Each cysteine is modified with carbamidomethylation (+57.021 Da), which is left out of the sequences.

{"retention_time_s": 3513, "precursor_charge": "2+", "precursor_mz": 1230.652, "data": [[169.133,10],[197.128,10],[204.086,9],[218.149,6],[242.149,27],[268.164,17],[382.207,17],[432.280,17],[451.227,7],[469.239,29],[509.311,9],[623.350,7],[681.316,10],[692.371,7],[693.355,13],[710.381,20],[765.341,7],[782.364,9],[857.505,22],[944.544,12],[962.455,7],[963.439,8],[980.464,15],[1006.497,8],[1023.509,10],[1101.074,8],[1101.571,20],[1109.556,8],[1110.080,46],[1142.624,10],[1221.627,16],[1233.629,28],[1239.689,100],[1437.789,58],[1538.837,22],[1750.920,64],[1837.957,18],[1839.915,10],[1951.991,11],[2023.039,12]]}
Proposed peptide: IQPVANSPDTPTPPTSPTQVTLAK
Confidence in the match: firm, 99%
Lower-ranked matches: none found
Formula: C108H178N28O37; Calculated monoisotopic mass: 2459.2908 Da; Explained intensity: 80%; Order taken from the database: I1-Q2, P3-V4, P8-D9, P11-T12, P13-T15, P17-V20, T21-L22, A23-K24
Matched peaks: 169.13 is int PV-CO | 197.13 is int PV | 218.15 is y2+ | 242.15 is b2+ | 268.16 is int PVA | 382.21 is int PVAN | 432.28 is y4+ | 469.24 is int PVANS | 509.31 is b5+ | 623.35 is b6+ | 692.37 is b7-H2O+ | 693.36 is b7-NH3+ | 710.38 is b7+ | 857.51 is y8+ | 944.54 is y9+ | 1023.51 is b10+ | 1101.07 is y22-H2O++ | 1101.57 is y22-NH3++ | 1110.08 is y22++ | 1239.69 is y12+ | 1437.79 is y14+ | 1538.84 is y15+ | 1750.92 is y17+ | 1837.96 is y18+ | 1951.99 is y19+ | 2023.04 is y20+

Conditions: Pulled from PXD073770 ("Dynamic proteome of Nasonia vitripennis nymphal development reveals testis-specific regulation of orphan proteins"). Species: Nasonia vitripennis. Digestion protease: trypsin. The instrument in this experiment was Q Exactive HF.